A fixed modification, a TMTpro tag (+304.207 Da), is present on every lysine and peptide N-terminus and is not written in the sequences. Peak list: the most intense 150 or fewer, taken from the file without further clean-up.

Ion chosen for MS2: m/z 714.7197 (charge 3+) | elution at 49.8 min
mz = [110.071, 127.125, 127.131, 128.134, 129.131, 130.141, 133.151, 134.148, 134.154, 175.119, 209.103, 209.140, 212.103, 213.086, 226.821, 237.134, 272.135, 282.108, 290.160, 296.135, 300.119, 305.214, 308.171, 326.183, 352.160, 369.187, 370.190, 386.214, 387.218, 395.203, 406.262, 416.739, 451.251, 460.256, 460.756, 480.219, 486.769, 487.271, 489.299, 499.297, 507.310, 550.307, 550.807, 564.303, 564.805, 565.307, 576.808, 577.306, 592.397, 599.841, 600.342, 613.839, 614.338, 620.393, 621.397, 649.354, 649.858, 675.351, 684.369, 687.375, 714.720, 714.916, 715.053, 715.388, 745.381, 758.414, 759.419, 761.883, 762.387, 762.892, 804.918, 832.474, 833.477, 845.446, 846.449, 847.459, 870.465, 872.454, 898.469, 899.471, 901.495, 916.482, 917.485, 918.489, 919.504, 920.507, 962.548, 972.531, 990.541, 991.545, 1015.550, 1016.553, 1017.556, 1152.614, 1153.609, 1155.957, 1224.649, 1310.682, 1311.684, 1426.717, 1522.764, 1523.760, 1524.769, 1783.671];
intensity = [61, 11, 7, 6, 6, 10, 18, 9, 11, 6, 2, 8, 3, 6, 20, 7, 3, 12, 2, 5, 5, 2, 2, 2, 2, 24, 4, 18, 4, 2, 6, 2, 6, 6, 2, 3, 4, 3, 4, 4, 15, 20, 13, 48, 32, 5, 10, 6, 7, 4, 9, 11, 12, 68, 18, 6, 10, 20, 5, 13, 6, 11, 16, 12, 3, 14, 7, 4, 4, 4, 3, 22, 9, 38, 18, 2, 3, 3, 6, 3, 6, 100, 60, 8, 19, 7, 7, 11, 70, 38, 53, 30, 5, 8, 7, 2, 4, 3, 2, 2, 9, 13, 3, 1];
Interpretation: TTLPDSAHVASASTIPNR (firm, 99%)
Modified residues: only the fixed ones; Chemical formula: C85[13C]7H153N25[15N]2O31; Monoisotopic mass: 2141.1401 Da; Cleavages seen: 15 of 17; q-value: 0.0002; Order not shown by the fragments: P4-D5, P16-N17
Peak assignments: 916.482 -> y9+; 990.541 -> b7+; 620.393 -> b3+; 110.071 -> imm. H; 917.485 -> y9+ M+1; 1015.550 -> y10+; 564.303 -> b8++; 845.446 -> y8+; 991.545 -> b7+ M+1; 564.805 -> b8++ M+1; 1016.553 -> y10+ M+1; 369.187 -> y3-NH3+; 832.474 -> b5+; 919.504 -> b6+; 386.214 -> y3+; 846.449 -> y8+ M+1; 133.151 -> tag reporter; 621.397 -> b3+ M+1; 507.310 -> b2+; 758.414 -> y7+; 1523.760 -> y15+ M+1; 687.375 -> y6+; 282.108 -> internal-PDS-H2O; 614.338 -> b9++ M+1; 972.531 -> b7-H2O+; 127.125 -> tag reporter; 134.154 -> tag reporter; 613.839 -> b9++; 576.808 -> y11++; 130.141 -> tag reporter; 649.858 -> b10++ M+1; 134.148 -> tag reporter; 1522.764 -> y15+; 833.477 -> b5+ M+1; 600.342 -> y5+; 918.489 -> y9+ M+2; 1152.614 -> y11+; 209.140 -> internal-HV-CO; 592.397 -> a3+; 237.134 -> internal-HV; 920.507 -> b6+ M+1; 962.548 -> a7+; 759.419 -> y7+ M+1; 1153.609 -> y11+ M+1; 127.131 -> tag reporter; 175.119 -> y1+; 577.306 -> y11++ M+1; 129.131 -> tag reporter; 213.086 -> internal-PD; 649.354 -> b10++; 901.495 -> b6-H2O+; 898.469 -> y9-H2O+; 128.134 -> tag reporter; 714.720 -> p+++; 406.262 -> b1+; 300.119 -> internal-PDS; 296.135 -> internal-SAH; 1017.556 -> y10+ M+2; 565.307 -> b8++ M+2; 761.883 -> y15++; 370.190 -> y3-NH3+ M+1; 762.387 -> y15++ M+1; 387.218 -> y3+ M+1; 489.299 -> b2-H2O+; 499.297 -> y4+; 762.892 -> y15++ M+2; 1310.682 -> y13+; 272.135 -> y2-NH3+; 212.103 -> internal-PN; 899.471 -> y9-H2O+ M+1; 1524.769 -> y15+ M+2; 305.214 -> cleaved tag; 308.171 -> internal-AHV; 209.103 -> internal-AH; 395.203 -> internal-SAHV; 847.459 -> y8+ M+2; 1311.684 -> y13+ M+1

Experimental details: Proteins were proteolysed with trypsin. Data were collected on Orbitrap Fusion Lumos.